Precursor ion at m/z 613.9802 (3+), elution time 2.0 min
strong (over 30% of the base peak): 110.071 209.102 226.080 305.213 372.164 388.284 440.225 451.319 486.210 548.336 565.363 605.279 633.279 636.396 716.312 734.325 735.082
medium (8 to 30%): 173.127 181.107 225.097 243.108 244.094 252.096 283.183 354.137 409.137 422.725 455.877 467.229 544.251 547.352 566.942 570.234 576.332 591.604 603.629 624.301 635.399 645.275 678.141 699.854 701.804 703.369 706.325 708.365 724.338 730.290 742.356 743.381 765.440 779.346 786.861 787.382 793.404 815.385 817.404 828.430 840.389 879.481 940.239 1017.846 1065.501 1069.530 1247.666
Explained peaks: y(2) = 565.363 | y(1) = 451.319 | y(3) = 636.396 | b(7)-H2O = 716.312 | b(2) = 209.102 | imm. H = 110.071 | b(7) = 734.325 | whole tag = 305.213 | b(3) = 372.164 | y(2)-NH3 = 548.336 | a(6) = 605.279 | b(6) = 633.279 | b(5) = 486.210 | internal-NE-H2O = 226.080 | a(7) = 706.325 | internal-NE = 244.094 | a(2) = 181.107 | y(4) = 765.440 | b(8)-H2O = 815.385 | internal-QN = 243.108 | y(5) = 879.481 | y(2)²⁺ = 283.183 | y(2)-H2O = 547.352
ID: AHYGGFTVQNEANK[TMTpro]
Estimated probability: 0.99
PTMs: a TMTpro tag on K14
Calculated monoisotopic mass: 1838.9236 Da
Mass error: -2.6 ppm
Share of listed intensity explained: 56%
Bond coverage: 10 of 13
From protein: Fibrinogen beta chain (FGB, P02675)
Protein positions: 354-367
Organism: Homo sapiens
Order not fixed by the main ion series: A1-H2, V8-Q9

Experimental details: The sample material stems from Homo sapiens. Sample details: run type: fraction series; material: spinal cord tissue; extract: high-pH reversed-phase peptide fraction; fraction: 55. Protein cleavage by trypsin. Instrument: Orbitrap Astral (fragmentation by HCD).